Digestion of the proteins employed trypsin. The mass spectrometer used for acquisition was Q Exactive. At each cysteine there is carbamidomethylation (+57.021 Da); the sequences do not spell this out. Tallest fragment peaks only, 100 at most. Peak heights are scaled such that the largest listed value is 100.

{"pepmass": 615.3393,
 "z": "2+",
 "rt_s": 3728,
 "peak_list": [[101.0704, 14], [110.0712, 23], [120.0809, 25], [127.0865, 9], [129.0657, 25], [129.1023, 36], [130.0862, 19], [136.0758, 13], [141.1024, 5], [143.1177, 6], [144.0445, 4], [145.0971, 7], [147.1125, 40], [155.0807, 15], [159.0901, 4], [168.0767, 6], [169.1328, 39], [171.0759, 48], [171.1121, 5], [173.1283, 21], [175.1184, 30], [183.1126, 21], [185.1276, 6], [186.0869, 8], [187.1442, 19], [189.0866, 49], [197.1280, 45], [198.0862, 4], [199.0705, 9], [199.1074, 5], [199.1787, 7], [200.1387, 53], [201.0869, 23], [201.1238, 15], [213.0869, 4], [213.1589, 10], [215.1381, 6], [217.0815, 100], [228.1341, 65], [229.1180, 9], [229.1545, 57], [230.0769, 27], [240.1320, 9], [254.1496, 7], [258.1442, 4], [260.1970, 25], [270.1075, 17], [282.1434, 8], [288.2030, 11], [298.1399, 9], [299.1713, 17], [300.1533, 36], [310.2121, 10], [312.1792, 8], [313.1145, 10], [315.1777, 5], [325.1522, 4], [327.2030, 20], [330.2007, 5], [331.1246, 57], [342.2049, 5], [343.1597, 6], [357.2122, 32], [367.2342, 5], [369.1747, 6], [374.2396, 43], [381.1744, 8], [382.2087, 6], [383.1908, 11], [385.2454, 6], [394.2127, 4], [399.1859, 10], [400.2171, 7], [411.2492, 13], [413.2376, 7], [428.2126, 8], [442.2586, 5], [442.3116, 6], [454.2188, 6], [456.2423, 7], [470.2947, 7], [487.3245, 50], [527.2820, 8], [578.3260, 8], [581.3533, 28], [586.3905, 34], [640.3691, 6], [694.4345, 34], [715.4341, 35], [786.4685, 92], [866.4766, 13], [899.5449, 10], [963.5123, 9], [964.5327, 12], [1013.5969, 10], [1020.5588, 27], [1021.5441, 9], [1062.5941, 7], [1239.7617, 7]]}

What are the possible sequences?
TDNLAEVLNLK (confidence 99%)

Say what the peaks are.
147.1125 y(1); 260.1970 y(2); 374.2396 y(3); 487.3245 y(4); 586.3905 y(5); 715.4341 y(6); 786.4685 y(7); 1013.5969 y(9); 217.0815 b(2); 331.1246 b(3); 129.1023 y(1)-18; 130.0862 y(1)-17; 357.2122 y(3)-17; 470.2947 y(4)-17; 199.0705 b(2)-18; 313.1145 b(3)-18; 189.0866 a(2); 282.1434 int. AEV-18; 300.1533 int. AEV; 327.2030 int. VLN; 343.1597 int. DNL; 413.2376 int. LAEV; 428.2126 int. NLAE; 456.2423 int. EVLN
Probable co-eluting peptide: QGLTPVIIGPGDLAVVHR, 3+, precursor 614.69. Ions: 175.1184 y(1); 186.0869 b(2); 299.1713 b(3); 312.1792 y(2); 400.2171 b(4); 581.3533 y(5); 694.4345 y(6); 866.4766 y(8); 1020.5588 y(10)